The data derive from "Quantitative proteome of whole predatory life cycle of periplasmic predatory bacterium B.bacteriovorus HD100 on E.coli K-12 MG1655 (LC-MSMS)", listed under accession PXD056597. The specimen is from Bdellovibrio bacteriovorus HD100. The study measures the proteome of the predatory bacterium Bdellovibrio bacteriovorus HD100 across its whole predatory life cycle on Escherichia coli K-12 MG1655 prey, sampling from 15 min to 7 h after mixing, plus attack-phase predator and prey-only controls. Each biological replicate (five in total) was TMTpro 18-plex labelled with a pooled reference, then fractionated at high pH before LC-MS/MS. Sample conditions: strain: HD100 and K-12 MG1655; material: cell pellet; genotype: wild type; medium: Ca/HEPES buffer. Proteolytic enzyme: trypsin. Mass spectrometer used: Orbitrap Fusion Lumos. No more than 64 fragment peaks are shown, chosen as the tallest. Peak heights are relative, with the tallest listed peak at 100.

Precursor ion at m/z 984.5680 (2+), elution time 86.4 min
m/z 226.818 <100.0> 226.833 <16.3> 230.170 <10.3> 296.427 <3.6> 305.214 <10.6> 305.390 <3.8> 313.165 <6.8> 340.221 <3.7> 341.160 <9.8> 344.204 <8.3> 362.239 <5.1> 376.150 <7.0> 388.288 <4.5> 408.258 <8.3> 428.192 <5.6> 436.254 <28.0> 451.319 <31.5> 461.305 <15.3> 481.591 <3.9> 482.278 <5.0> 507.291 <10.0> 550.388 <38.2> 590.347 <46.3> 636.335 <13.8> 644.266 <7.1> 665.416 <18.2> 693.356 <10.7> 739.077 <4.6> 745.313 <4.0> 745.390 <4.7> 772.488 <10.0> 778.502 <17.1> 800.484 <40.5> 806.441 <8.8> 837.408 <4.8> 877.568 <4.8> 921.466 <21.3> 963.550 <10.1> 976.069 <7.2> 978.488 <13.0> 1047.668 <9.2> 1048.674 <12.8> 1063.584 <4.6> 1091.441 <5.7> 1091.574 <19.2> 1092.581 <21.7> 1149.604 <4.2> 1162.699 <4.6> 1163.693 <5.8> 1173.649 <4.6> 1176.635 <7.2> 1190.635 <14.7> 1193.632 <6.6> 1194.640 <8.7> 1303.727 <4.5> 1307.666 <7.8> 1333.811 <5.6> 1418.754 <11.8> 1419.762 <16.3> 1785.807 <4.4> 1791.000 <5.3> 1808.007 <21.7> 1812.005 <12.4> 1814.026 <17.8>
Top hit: [TMTpro]-MAEGIDGLVLDVK[TMTpro]
Probability correct: 99%
Lower-ranked matches: none in contention
Theoretical neutral mass: 1967.1258 Da
Error: -2.2 ppm
Explained intensity: 42%
Backbone bonds with an ion: 12 of 12
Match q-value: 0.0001
Organism: Bdellovibrio bacteriovorus
Precursor neutral mass: 1967.121 Da
Residues the ladder does not order: none
Assigned peaks: 451.319 is y1, 550.388 is y2, 665.416 is y3, 778.502 is y4, 877.568 is y5, 1047.668 is y7, 1162.699 is y8, 436.254 is b1, 507.291 is b2, 636.335 is b3, 693.356 is b4, 806.441 is b5, 921.466 is b6, 978.488 is b7, 1091.574 is b8, 1190.635 is b9, 1303.727 is b10, 1418.754 is b11, 408.258 is a1, 1063.584 is a8, 305.214 is intact tag, 1092.581 is b8 isotope, 1163.693 is y8 isotope, 1419.762 is b11 isotope